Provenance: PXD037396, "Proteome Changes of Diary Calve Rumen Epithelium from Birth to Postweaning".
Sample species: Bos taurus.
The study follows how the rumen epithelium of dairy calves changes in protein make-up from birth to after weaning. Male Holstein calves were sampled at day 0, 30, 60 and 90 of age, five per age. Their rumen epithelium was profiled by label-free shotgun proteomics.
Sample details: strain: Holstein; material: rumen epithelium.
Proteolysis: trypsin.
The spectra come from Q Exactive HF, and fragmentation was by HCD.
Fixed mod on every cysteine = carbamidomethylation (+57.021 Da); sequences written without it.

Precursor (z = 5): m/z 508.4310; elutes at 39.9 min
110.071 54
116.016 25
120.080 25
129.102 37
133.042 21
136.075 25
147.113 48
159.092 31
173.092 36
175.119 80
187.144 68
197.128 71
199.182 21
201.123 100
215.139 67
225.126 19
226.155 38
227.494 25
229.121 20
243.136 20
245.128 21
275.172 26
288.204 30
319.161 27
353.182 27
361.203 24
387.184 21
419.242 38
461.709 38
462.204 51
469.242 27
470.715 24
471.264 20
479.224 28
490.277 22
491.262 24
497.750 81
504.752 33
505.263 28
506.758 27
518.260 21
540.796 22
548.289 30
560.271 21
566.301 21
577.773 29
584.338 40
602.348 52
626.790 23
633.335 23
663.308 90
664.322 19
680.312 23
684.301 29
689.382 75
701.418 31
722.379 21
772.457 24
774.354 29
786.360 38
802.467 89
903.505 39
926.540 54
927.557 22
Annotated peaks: -
Assignment: none found
Observed mass: 2537.119 Da